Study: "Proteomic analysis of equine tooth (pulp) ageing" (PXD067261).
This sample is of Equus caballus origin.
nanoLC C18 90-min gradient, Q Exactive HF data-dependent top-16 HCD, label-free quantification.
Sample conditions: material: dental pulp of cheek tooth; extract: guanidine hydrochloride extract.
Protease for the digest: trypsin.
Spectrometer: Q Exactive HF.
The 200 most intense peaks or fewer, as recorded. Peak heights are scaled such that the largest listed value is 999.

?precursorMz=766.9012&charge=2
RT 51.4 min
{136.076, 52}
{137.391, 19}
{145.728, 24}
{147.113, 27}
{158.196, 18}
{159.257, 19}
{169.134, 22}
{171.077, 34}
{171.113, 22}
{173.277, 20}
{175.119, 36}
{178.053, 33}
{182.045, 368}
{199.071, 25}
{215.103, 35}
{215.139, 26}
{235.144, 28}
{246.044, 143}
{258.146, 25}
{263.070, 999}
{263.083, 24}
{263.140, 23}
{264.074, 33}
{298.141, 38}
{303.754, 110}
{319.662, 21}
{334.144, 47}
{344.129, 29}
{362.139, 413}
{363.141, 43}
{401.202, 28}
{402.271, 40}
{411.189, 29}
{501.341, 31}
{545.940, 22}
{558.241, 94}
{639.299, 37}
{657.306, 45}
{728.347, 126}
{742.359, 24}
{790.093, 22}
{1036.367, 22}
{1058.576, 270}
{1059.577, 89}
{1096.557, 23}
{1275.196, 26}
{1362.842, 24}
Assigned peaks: 147.113: y1, 402.271: y4, 501.341: y5, 1058.576: y10, 263.070: b2, 362.139: b3, 199.071: b2-64, 298.141: b3-64, 344.129: b3-18, 334.144: a3, 171.113: internal VA, 401.202: internal TEVA, 558.241: internal PTETE, 657.306: internal PTETEV, 264.074: b2 iso1, 363.141: b3 iso1, 1059.577: y10 iso1
Potential peptides:
1) DM[Oxidation]VLPTETEVALAK | 90%
Formula: C66H113N15O24S; Monoisotopic mass: 1531.7804 Da; Precursor error: +4.9 ppm; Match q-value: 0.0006; From protein: Microtubule-associated protein (MAP4, A0A3Q2LJQ0); Protein positions: 331-344; Protein's organism: Equus caballus; Order taken from the database: D1-M2, P5-E9, A11-A13